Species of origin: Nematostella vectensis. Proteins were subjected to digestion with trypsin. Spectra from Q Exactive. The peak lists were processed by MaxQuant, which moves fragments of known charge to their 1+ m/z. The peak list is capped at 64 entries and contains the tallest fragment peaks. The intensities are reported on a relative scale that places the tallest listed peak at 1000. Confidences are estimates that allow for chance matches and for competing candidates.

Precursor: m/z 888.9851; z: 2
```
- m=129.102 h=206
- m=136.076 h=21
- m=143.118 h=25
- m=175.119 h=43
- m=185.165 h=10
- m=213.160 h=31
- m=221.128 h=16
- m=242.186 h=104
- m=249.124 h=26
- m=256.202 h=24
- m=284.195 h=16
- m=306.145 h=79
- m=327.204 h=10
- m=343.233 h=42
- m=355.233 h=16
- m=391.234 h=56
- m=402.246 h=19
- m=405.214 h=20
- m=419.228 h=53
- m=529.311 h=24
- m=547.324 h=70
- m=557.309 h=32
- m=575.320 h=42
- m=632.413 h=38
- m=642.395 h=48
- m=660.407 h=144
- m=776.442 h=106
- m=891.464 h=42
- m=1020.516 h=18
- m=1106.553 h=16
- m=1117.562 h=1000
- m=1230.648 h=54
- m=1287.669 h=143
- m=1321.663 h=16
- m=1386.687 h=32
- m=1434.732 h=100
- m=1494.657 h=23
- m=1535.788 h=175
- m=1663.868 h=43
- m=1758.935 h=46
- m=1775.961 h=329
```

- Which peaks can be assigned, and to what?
  y1+	175.119
y3+	402.246
y6+	776.442
y7+	891.464
y8+	1020.516
y9+	1117.562
y10+	1230.648
y11+	1287.669
y12+	1434.732
y13+	1535.788
y14+	1663.868
b2+	242.186
b3+	343.233
b5+	547.324
b6+	660.407
b5-H2O+	529.311
b6-H2O+	642.395
a6+	632.413
int(TF-CO)	221.128
int(TF)	249.124
int(TFG)	306.145
int(TFGI)	419.228

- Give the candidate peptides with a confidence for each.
  LKTFGIPEDNFIQVR 0.99

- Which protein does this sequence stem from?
  NACHT domain-containing protein (NEMVEDRAFT_v1g94204, A7RUS0), residues 453 to 467.